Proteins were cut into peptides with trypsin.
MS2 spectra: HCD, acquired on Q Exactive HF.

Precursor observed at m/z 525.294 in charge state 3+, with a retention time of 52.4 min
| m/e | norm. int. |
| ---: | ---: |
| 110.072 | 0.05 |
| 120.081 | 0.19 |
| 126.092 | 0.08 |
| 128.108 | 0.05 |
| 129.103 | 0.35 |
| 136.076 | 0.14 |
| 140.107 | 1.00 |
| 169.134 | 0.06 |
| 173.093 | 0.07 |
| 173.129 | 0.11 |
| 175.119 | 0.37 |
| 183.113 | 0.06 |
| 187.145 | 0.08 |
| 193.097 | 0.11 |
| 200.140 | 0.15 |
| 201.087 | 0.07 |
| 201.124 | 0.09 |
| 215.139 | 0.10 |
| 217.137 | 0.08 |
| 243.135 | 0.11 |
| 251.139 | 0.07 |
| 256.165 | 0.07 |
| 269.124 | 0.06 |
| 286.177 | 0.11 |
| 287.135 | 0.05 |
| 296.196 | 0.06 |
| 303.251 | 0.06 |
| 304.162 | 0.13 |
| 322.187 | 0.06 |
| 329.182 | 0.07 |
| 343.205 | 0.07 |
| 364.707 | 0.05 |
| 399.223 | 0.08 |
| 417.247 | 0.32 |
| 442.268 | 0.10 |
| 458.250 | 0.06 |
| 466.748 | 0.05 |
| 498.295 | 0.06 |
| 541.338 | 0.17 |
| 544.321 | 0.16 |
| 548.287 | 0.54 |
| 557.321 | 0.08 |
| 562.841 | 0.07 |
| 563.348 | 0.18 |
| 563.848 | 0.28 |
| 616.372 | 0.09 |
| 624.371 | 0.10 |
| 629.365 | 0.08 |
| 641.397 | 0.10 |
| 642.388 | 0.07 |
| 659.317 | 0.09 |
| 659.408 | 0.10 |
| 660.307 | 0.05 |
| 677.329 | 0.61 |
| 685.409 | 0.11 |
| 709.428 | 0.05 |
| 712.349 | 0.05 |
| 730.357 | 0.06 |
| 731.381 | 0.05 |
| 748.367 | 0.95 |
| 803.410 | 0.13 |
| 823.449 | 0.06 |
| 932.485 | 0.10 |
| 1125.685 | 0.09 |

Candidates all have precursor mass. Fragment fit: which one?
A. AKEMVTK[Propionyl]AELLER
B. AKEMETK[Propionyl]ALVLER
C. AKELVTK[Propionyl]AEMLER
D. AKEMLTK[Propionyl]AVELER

The answer is AKELVTK[Propionyl]AEMLER, option C. b and y ions matched in the spectrum: 6 for A, 5 for B, 13 for C and 5 for D.

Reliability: strong, 90%
Annotation:
y6	748.367
y5	677.329
y4	548.287
y1	175.119
y3	417.247
b5	541.338
b2	200.140
y2	304.162
int. TK[Propionyl]	286.177
int. EL	243.135
int. VT-CO	173.129
b4	442.268
b6-H2O	624.371
y7	932.485
int. EL-CO	215.139
int. VT	201.124
y5-H2O	659.317
int. AE	201.087
int. AE-CO	173.093
int. K[Propionyl]A	256.165
b3	329.182
b6	642.388
b2-NH3	183.113
y6-H2O	730.357
y5-NH3	660.307
y2-NH3	287.135
y7^2	466.748